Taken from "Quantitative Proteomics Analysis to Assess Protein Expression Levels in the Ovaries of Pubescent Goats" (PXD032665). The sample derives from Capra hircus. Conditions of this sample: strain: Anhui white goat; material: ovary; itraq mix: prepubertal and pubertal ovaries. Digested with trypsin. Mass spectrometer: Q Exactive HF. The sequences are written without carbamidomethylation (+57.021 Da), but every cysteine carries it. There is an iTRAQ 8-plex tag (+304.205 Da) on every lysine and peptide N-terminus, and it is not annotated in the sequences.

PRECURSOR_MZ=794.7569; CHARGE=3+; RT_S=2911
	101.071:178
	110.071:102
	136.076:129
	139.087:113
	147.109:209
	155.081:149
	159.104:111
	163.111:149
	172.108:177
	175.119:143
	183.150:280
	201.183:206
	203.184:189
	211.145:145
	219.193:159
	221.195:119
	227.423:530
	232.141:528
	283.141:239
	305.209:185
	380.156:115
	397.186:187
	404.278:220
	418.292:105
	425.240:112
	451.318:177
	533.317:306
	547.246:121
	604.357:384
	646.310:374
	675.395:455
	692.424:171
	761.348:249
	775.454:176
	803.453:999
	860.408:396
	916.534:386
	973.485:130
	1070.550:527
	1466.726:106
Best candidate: VEAAQLPGQNPIVDVAEDGR, probability 0.99
Molecular formula: C95[13C]7H168N29[15N]O35 | Mass error: -0.2 ppm | Matched intensity: 70% | Bonds covered: 14 of 19 | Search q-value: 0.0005 | Neutral mass: 2381.249 Da
Matched peaks:
101.071,Q immonium
155.081,int PG
175.119,y1
183.150,int LP-28
211.145,int LP
232.141,y2
283.141,int PGQ
305.209,cleaved tag
404.278,b1
425.240,int PIVD
533.317,b2
547.246,y5
604.357,b3
646.310,y6
675.395,b4
761.348,y7
775.454,a5
803.453,b5
860.408,y8
916.534,b6
973.485,y9
1070.550,y10
1466.726,y14